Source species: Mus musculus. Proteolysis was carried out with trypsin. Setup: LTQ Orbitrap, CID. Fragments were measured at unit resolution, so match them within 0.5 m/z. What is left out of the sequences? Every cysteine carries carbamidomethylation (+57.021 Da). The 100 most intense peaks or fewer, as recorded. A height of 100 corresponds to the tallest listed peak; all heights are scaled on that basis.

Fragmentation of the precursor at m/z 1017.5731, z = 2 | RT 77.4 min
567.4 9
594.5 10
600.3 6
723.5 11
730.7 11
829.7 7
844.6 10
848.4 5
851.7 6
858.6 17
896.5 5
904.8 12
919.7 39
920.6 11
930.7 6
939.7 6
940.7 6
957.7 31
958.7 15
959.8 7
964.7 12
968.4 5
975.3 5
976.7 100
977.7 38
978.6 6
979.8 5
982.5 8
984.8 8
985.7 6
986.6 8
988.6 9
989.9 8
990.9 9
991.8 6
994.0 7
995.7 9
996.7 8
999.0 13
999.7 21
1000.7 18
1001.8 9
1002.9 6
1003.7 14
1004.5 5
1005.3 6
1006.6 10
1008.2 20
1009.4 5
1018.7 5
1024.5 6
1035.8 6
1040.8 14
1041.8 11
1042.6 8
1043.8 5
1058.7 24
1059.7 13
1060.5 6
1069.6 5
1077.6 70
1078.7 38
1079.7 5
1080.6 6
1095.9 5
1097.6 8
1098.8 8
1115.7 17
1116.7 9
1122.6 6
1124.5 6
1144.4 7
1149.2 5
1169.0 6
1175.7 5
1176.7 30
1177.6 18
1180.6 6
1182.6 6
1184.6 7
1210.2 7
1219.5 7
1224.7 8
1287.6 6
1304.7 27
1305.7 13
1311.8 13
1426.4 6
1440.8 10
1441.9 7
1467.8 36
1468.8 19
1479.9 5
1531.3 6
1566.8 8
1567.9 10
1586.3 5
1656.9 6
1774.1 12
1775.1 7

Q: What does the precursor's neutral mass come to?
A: Computed: 2033.132 Da. Method: (m/z − 1.00728) × 2.

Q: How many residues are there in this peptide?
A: Residues: 18.

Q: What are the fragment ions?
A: 594.5 y5 | 723.5 y6 | 919.7 y8 | 976.7 y9 | 1077.6 y10 | 1176.7 y11 | 1304.7 y12 | 1467.8 y13 | 1566.8 y14 | 904.8 y16^2 | 567.4 b5 | 858.6 b7 | 957.7 b8 | 1058.7 b9 | 1115.7 b10 | 1311.8 b12 | 1440.8 b13 | 1774.1 b16 | 939.7 b8-H2O | 940.7 b8-NH3 | 1040.8 b9-H2O | 1097.6 b10-H2O | 920.6 y8+i | 958.7 b8+i | 977.7 y9+i | 1041.8 b9-H2O+i | 1059.7 b9+i | 1078.7 y10+i | 1116.7 b10+i | 1177.6 y11+i | 1305.7 y12+i | 1441.9 b13+i | 1468.8 y13+i | 1567.9 y14+i | 1775.1 b16+i

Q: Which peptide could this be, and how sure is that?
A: LLLQVYQVTGPVESFVNK - high

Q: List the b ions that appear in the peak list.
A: b5, b7, b8, b9, b10, b12, b13 and b16.